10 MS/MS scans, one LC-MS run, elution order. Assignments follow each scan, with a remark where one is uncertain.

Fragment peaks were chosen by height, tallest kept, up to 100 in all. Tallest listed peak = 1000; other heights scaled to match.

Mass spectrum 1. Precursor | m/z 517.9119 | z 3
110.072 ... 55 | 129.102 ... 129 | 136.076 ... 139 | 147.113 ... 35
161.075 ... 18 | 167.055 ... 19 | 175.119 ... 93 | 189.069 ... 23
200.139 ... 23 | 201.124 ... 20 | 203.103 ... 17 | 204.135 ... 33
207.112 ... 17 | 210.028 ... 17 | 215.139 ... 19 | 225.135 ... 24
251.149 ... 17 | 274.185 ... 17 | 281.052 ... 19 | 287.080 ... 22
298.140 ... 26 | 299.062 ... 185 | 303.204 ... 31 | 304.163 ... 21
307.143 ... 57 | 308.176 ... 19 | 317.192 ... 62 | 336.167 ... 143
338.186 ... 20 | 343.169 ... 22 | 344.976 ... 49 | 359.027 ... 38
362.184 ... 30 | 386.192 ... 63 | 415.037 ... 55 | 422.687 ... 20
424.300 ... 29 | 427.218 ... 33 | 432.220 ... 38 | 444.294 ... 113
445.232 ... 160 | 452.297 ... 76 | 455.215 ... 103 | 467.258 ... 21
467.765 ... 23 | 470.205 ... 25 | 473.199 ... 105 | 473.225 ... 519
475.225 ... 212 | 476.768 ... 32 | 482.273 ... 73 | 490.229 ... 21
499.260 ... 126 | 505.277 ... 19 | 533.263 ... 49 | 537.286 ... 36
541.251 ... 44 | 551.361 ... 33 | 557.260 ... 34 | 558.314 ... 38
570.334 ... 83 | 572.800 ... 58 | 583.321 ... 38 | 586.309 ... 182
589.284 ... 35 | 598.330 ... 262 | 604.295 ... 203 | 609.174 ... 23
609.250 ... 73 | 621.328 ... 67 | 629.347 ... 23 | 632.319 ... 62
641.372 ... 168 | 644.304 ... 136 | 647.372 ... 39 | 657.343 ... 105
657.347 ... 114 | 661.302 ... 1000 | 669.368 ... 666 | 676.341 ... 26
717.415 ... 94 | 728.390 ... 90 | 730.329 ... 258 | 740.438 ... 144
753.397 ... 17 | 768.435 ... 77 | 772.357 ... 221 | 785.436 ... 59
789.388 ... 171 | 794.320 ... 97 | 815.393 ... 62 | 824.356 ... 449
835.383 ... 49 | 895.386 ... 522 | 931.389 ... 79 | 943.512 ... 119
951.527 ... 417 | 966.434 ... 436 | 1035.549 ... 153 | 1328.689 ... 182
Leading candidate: [Formyl]-HAVHIAAYGEGNER
ID confidence: more likely than not
Neutral mass: 1550.714 Da
Assignments:
661.302 y6
895.386 y8
473.225 b4
824.356 y7
966.434 y9
475.225 y4
586.309 b5
445.232 a4
336.167 b3
136.076 immonium Y
657.347 b6
455.215 b4-H2O
175.119 y1
728.390 b7
110.072 immonium H
558.314 a5
304.163 y2
308.176 a3

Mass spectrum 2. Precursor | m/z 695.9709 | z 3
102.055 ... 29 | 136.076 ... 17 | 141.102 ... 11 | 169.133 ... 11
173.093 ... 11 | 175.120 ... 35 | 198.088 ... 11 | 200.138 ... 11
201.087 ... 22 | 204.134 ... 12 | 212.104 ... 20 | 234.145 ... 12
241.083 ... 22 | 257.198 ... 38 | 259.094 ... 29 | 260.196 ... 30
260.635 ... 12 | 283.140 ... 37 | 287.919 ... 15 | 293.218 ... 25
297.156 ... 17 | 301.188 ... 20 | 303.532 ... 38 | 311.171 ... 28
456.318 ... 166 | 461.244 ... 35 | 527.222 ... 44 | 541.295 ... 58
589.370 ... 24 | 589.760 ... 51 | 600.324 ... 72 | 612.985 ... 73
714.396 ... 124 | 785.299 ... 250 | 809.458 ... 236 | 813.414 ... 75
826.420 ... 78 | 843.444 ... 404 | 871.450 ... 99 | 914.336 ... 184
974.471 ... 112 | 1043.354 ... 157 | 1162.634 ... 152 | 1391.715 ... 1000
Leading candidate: KAD[Dehydrated]DDEEEEAEEEEPVIK
ID confidence: less likely
Runners-up: KADD[Dehydrated]DEEEEAEEEEPVIK (less likely); KADDD[Dehydrated]EEEEAEEEEPVIK (less likely)
Neutral mass: 2084.891 Da
Assignments (top candidate):
843.444 y7
785.299 b7
914.336 b8
456.318 y4
714.396 y6
826.420 y7-NH3
260.196 y2
102.055 immonium E
297.156 b3
200.138 b2

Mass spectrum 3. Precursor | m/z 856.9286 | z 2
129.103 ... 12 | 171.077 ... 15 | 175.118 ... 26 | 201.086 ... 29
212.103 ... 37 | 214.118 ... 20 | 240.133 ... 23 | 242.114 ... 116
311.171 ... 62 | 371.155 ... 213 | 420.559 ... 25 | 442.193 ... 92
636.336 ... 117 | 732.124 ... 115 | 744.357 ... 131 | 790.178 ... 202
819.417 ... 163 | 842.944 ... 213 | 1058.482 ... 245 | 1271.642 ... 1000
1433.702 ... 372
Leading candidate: [Formyl]-AAAEAPAAAAAAASKDEAK
ID confidence: less likely
Neutral mass: 1711.843 Da
Assignments:
1271.642 y14
371.155 b4
819.417 y8
636.336 y14^2+
242.114 b3
442.193 b5
311.171 internal APAA
201.086 internal AE
240.133 internal APA
214.118 a3
171.077 b2
129.103 y1-H2O

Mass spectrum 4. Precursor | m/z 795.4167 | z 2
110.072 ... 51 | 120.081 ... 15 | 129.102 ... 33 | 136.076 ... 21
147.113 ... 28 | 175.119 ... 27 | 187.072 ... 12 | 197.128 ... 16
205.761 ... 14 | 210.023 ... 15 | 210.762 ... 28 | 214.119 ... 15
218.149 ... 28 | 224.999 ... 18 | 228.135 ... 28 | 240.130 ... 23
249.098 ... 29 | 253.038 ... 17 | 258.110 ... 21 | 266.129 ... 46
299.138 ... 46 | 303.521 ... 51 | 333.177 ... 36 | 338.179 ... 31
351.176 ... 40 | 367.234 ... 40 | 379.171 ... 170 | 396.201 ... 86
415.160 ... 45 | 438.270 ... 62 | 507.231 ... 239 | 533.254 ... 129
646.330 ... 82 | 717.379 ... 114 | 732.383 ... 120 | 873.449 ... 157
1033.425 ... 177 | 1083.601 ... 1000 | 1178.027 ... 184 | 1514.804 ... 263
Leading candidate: [Formyl]-AAAHQPVAVAIEADAK
ID confidence: more likely than not
Neutral mass: 1588.819 Da
Assignments:
1083.601 y11
507.231 b5
379.171 b4
873.449 b9
533.254 y5
717.379 y7
646.330 y6
438.270 internal PVAVA
110.072 immonium H
351.176 a4
367.234 internal PVAV
333.177 y3
129.102 y1-H2O
218.149 y2
147.113 y1
258.110 internal ADA
197.128 internal PV
214.119 a3
187.072 internal AD

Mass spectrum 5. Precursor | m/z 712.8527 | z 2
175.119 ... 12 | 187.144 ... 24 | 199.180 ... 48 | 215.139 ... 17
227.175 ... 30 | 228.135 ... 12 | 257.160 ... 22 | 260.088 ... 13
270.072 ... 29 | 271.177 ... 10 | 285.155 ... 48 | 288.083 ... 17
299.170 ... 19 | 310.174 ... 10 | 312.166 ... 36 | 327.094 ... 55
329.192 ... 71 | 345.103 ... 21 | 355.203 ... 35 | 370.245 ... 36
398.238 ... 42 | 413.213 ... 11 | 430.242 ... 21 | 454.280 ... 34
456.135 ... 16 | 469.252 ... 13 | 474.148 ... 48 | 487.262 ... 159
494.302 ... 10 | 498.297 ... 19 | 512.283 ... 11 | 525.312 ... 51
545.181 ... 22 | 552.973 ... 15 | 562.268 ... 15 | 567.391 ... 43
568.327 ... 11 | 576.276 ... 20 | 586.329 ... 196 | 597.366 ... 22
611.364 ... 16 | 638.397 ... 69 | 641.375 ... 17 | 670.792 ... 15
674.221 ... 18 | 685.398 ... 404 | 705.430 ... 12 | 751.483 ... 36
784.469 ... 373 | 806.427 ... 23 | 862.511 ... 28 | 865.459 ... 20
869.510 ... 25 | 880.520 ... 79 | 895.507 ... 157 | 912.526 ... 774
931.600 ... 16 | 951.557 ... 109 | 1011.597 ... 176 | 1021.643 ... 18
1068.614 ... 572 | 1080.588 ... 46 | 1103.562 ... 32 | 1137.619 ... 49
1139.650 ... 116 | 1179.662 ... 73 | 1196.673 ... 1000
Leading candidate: [Formyl]-GDSGEAELLAVAHK
ID confidence: about even
Neutral mass: 1423.691 Da
Assignments:
951.557 y9
880.520 y8
638.397 y6
327.094 b4-H2O
525.312 y5
1137.619 y11
474.148 b5
1080.588 y10
751.483 y7
355.203 y3
454.280 y4
270.072 b3-H2O
862.511 y8-H2O
545.181 b6
345.103 b4
674.221 b7
288.083 b3
456.135 b5-H2O
260.088 a3

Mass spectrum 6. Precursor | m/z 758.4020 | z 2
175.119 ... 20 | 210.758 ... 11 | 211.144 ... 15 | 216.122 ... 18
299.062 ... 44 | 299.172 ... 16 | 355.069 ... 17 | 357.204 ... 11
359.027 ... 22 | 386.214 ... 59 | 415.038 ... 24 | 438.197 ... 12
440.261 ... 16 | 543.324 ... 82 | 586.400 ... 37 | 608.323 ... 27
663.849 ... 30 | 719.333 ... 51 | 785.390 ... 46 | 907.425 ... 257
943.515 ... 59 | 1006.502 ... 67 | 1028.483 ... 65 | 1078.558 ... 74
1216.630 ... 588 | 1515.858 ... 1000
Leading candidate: AVQPLVSTAC[Carbamidomethyl]ELAR at M+1
ID confidence: more likely than not
Neutral mass: 1514.789 Da (M+1 peak)
Assignments:
1216.630 y11
907.425 y8
1006.502 y9
663.849 y12-H2O^2+
175.119 y1
299.172 b3

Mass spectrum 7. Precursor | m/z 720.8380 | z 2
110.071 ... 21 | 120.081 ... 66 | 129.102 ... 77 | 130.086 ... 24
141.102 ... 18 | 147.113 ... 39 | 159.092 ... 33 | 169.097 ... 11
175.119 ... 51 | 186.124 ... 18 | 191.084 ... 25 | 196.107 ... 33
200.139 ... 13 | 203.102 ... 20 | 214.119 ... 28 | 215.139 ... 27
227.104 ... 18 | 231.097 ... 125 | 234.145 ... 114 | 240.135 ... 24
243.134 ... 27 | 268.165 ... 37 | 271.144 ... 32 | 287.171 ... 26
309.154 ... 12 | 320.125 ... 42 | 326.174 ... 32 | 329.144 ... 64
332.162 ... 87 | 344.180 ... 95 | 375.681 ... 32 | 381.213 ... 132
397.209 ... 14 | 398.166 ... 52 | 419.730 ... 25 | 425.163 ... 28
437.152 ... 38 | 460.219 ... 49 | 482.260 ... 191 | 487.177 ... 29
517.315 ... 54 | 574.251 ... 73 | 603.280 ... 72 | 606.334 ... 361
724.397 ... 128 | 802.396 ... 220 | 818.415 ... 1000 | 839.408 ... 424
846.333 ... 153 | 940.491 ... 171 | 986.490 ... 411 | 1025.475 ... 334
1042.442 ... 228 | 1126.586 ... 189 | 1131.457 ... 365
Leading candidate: [Formyl]-KGDSWDELTFSK
ID confidence: about even
Runners-up: K[Formyl]GDSWDELTFSK (less likely)
Neutral mass: 1439.661 Da
Assignments (top candidate):
839.408 y7
1025.475 y8
1042.442 b9-H2O
482.260 y4
846.333 b7
381.213 y3
724.397 y6
234.145 y2
344.180 internal ELT
129.102 a1
120.081 immonium F
329.144 b3
398.166 b4-H2O
147.113 y1
159.092 immonium W
196.107 b2-H2O
214.119 b2
130.086 y1-NH3
186.124 a2

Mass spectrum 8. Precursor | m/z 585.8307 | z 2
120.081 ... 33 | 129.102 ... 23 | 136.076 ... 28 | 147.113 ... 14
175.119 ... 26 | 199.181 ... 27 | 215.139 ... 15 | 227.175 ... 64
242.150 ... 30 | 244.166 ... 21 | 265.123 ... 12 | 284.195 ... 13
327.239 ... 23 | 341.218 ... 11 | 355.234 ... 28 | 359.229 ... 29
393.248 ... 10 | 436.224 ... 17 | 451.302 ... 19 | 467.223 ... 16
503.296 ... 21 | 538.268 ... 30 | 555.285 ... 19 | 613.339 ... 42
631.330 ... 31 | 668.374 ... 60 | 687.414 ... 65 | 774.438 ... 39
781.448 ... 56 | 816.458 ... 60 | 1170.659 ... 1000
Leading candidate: [Formyl]-RGLEAILSQR
ID confidence: highly likely
Modifications: formylation on the N-terminus
Chemical formula: C49H87N17O16
Error: -4.1 ppm
Intensity explained: 72%
Cleavages seen: 6 of 9
Taxon: Chlamydomonas reinhardtii
Neutral mass: 1169.647 Da
Residues the ladder does not order: R1-L3, S8-Q9
Assignments:
1170.659 precursor
687.414 y6
816.458 y7
668.374 b6
781.448 b7
538.268 b5-NH3
175.119 y1
503.296 y4
555.285 b5
467.223 b4-NH3

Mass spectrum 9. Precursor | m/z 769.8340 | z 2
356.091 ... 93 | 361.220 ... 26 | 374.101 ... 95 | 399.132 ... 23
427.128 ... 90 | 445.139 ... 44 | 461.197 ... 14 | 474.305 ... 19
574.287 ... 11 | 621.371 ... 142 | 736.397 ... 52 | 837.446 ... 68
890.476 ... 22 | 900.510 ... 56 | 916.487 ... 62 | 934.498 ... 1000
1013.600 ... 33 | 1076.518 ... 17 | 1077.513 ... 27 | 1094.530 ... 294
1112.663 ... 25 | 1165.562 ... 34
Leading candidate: C[Pyro-carbamidomethyl]ETAC[Carbamidomethyl]PTDFLSVR
ID confidence: more likely than not
Neutral mass: 1537.653 Da
Assignments:
934.498 y8
1094.530 y9
621.371 y5
374.101 b3
356.091 b3-H2O
427.128 b4-H2O
837.446 y7
916.487 y8-H2O
736.397 y6
445.139 b4
1165.562 y10
361.220 y3
474.305 y4
1076.518 y9-H2O
574.287 y10-H2O^2+

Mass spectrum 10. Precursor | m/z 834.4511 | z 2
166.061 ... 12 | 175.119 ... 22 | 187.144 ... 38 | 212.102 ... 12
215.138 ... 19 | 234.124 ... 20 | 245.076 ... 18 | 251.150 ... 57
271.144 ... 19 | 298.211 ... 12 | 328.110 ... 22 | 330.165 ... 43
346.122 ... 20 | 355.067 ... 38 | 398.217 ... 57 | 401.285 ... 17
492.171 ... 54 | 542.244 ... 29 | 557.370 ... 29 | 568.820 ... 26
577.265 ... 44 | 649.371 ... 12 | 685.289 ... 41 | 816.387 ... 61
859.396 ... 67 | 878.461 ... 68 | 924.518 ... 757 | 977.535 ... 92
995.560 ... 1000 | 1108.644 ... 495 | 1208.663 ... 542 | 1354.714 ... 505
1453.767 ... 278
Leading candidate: TLDETLAGD[Dehydrated]NVGVLLR
ID confidence: highly likely
Modifications: dehydration on D9
Chemical formula: C72H122N20O25
Error: -0.8 ppm
Intensity explained: 61%
Cleavages seen: 8 of 15
Taxon: Chlamydomonas reinhardtii
Neutral mass: 1666.888 Da
Residues the ladder does not order: T1-L2, E4-T5, G8-V11, G12-V13
Assignments:
995.560 y10
924.518 y9
1108.644 y11
1453.767 y14
330.165 b3
187.144 a2
542.244 b5-H2O
557.370 y5
175.119 y1
346.122 internal DET
215.138 b2
245.076 internal DE
401.285 y3

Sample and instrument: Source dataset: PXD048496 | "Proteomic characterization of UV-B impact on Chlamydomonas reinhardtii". Species of origin: Chlamydomonas reinhardtii. Recorded for this sample: material: cells, membrane-enriched pellet; treatment: UV-B; time: 16 h; medium: High Salt Medium. Digestion of the proteins employed trypsin. Run on Q Exactive HF.